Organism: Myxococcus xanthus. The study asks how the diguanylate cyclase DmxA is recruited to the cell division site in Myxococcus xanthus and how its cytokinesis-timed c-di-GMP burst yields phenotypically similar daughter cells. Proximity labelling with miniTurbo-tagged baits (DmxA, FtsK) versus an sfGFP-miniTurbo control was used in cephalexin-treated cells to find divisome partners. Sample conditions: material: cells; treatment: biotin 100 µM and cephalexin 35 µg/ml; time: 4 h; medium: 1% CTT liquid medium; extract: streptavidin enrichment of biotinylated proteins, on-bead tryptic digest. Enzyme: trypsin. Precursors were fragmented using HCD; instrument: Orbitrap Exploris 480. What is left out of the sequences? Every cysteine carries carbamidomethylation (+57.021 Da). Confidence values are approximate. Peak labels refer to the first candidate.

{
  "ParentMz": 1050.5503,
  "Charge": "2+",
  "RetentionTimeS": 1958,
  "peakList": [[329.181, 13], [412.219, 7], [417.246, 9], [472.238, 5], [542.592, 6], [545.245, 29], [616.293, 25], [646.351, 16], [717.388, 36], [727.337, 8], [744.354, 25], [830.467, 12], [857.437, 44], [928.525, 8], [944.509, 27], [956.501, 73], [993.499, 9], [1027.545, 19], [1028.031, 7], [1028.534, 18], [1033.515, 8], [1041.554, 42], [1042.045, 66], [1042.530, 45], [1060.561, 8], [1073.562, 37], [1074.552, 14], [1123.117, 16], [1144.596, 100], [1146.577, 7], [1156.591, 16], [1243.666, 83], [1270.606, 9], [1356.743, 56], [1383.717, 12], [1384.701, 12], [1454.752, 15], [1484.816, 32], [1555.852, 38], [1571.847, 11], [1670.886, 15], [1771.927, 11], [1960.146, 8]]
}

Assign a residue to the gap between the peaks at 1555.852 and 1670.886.
Observed difference: 115.034. Matching residue: aspartate (D). Residue mass: 115.027.

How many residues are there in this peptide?
Peptide length = 19 residues.

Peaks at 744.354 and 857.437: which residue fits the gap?
A residue mass of 113.084, that of leucine or isoleucine (L/I), matches the observed gap of 113.083.

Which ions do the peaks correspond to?
b3 329.181; b4-H2O 412.219; y3 417.246; internal-TQLE 472.238; b6 616.293; y5 646.351; y6 717.388; b7-NH3 727.337; b7 744.354; y7 830.467; b8 857.437; y8 944.509; b9 956.501; b10 1027.545; p-H2O^2+ 1041.554; p-NH3^2+ 1042.045; y9 1073.562; y10 1144.596; b11 1156.591; y11 1243.666; b12 1270.606; y12 1356.743; b13 1383.717; b14 1454.752; y13 1484.816; y14 1555.852; y15 1670.886; y16 1771.927

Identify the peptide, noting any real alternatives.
{"KAETDAQLVAENIATQLER": "secure"}

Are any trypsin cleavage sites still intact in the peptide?
Cleavage was missed after K1, for a total of 1.

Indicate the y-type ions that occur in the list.
y3, y5, y6, y7, y8, y9, y10, y11, y12, y13, y14, y15 and y16.